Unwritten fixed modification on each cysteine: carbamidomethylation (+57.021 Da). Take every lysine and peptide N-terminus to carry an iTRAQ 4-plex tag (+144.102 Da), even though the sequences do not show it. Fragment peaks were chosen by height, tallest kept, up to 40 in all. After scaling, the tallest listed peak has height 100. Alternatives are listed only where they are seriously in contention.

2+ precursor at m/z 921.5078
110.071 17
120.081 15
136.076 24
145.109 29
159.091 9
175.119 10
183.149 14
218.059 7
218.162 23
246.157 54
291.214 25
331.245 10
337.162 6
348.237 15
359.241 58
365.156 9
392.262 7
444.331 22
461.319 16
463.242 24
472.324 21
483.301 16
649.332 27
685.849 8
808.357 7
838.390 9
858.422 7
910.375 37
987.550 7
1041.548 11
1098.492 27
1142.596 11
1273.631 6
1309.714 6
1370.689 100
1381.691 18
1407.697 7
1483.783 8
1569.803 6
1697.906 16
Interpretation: TLLPMTGVMVGDIGK with a sodium ion in place of a proton (+21.982 Da) (unlocalised) (highly likely)
Source protein: Peroxisomal acyl-coenzyme A oxidase 3 (Acox3, Q9EPL9) | Taxon: Mus musculus | Observed mass: 1841.001 Da
Peak labels: {"y12": 1370.69, "b2": 359.24, "b1": 246.16, "cleaved tag": 145.11, "y1": 291.21, "a1": 218.16, "a3": 444.33, "b3": 472.32, "b12": 1381.69, "y3": 461.32, "y2": 348.24, "y9": 1041.55, "y10": 1142.60, "a2": 331.25, "y12++": 685.85, "y13": 1483.78, "y11": 1273.63}

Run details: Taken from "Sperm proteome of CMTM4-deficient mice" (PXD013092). The origin of the sample is Mus musculus. Proteolysis: trypsin. MS used: Q Exactive.